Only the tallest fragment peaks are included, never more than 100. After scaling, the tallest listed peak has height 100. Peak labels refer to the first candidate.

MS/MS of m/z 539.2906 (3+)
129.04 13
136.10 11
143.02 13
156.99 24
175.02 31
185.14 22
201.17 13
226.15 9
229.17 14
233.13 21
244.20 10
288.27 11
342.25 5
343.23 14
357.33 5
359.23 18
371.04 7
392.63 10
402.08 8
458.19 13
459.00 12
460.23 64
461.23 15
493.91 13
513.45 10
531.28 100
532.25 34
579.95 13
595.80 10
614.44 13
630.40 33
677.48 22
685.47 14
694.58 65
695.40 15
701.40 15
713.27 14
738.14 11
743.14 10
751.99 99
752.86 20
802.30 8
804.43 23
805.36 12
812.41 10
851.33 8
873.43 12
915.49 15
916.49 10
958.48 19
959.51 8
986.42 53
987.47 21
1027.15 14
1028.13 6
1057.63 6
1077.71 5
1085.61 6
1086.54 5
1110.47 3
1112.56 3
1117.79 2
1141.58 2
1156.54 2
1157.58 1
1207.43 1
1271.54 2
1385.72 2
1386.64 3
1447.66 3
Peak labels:
156.99  y1-H2O+
175.02  y1+
201.17  a2+
229.17  b2+
288.27  y2+
343.23  b3+
357.33  b6++
359.23  y3+
458.19  b4+
460.23  y4+
461.23  y4+ isotope
493.91  b9++
531.28  y5+
532.25  y5+ isotope
579.95  y11++
630.40  y6+
694.58  y13++
701.40  y7+
713.27  b6+
751.99  y14++
804.43  y8+
805.36  y8+ isotope
812.41  b7+
915.49  b8+
916.49  b8+ isotope
986.42  b9+
987.47  b9+ isotope
1085.61  b10+
1156.54  b11+
1157.58  b11+ isotope
Leading candidate: IDNDRVVCAVATALR, probability 99%
Chemical formula: C67H118N22O22S | Theoretical neutral mass: 1614.8512 Da | Mass error: -0.7 ppm | Bond coverage: 13 of 14 | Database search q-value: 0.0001 | From protein: Catenin delta-2 (Ctnnd2, O35927) | Protein positions: 925-939 | Organism: Mus musculus | Observed mass: 1614.850 Da

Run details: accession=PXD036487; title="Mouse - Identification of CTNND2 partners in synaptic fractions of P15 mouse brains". Sample source (organism): Mus musculus. Recorded for this sample: strain: Swiss; material: brain synaptic membrane fraction; time: postnatal day 15. Digestion of the proteins employed trypsin. Mass spectrometer: Orbitrap Fusion. Fragmentation method: HCD. The fragment scans are low resolution (about ±0.5 m/z).